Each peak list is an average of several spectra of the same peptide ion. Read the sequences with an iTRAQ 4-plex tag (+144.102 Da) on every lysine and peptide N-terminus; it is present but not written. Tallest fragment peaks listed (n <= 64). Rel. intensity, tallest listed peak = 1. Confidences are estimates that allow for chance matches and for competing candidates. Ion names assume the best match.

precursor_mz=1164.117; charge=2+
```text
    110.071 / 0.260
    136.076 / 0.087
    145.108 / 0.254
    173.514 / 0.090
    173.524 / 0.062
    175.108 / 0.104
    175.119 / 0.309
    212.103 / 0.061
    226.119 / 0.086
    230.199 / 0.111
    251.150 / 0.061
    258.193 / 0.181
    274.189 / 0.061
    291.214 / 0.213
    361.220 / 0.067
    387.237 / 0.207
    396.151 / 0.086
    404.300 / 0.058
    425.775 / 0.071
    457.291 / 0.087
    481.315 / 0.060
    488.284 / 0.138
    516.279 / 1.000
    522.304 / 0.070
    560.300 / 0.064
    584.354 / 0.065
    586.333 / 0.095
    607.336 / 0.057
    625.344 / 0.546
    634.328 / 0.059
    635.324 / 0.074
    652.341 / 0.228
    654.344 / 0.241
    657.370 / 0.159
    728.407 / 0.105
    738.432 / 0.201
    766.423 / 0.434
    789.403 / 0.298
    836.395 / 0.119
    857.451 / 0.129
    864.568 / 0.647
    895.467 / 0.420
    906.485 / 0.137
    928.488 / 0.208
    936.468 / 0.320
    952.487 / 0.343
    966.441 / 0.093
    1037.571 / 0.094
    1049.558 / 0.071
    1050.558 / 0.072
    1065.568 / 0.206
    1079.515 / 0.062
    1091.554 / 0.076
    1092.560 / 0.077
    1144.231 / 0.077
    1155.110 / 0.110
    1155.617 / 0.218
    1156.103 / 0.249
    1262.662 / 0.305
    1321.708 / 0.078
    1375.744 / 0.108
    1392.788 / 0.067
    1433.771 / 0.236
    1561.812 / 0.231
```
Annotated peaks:
imm H 110.071
imm Y 136.076
whole tag 145.108
y1 175.119
a1 230.199
internal-HL 251.150
b1 258.193
y2 274.189
y3 361.220
b2 387.237
internal-EEH 396.151
a3 488.284
b3 516.279
y5-H2O 634.328
b4-H2O 635.324
y5 652.341
a5 738.432
b5 766.423
y6 789.403
b6 895.467
y15^2+ 906.485
y7 936.468
b7 952.487
a8 1037.571
y8 1049.558
y8 isotope 1050.558
b8 1065.568
parent-H2O^2+ 1155.110
parent-NH3^2+ 1155.617
parent-NH3^2+ isotope 1156.103
y10 1262.662
y11 1375.744
y13 1561.812
Match: LEEHLEGIVNIFHQYSVR
Match confidence: 99%
Alternatives: none in contention
Mods: only the fixed ones; Explained intensity: 63%; Stretches of unproven order: H4-L5, V9-N10, Q14-Y15

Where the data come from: This one is from Plasmodium falciparum. The data were collected using HCD fragmentation.